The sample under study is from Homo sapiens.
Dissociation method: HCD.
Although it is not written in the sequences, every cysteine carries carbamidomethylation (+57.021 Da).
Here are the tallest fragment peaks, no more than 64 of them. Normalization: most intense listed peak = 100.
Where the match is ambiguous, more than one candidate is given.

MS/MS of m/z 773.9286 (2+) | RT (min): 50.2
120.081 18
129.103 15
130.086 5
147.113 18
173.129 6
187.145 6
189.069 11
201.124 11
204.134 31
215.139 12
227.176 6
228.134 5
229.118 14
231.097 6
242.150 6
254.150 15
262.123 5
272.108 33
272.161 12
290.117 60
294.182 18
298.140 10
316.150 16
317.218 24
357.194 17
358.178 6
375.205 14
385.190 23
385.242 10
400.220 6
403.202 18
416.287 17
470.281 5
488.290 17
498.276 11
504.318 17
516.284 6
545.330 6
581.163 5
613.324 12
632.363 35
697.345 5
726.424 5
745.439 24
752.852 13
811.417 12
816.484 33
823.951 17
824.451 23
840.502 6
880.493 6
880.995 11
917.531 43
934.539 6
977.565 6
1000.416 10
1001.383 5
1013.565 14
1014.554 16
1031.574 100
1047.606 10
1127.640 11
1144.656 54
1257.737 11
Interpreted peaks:
147.113: y1
204.134: y2
317.218: y3
416.287: y4
545.330: y5
632.363: y6
745.439: y7
816.484: y8
917.531: y9
1031.574: y10
1144.656: y11
1257.737: y12
189.069: b2
290.117: b3
403.202: b4
516.284: b5
129.103: y1-H2O
130.086: y1-NH3
1013.565: y10-H2O
1014.554: y10-NH3
1127.640: y11-NH3
272.108: b3-H2O
385.190: b4-H2O
498.276: b5-H2O
262.123: a3
375.205: a4
488.290: a5
173.129: int. IS-CO
187.145: int. TL-CO
201.124: int. IS
215.139: int. TL
227.176: int. LL
228.134: int. LN
229.118: int. EV
254.150: int. GTL-H2O
272.161: int. GTL
298.140: int. SEV-H2O
316.150: int. SEV
385.242: int. GTLL
400.220: int. LNTA
Leading candidate: MGTLLNTAISEVIGK
Reliability: 99%
Monoisotopic mass: 1545.8436 Da; Share of listed intensity explained: 76%; Backbone bonds with an ion: 13 of 14; Organism: Homo sapiens; Observed mass: 1545.843 Da; Stretches of unproven order: M1-G2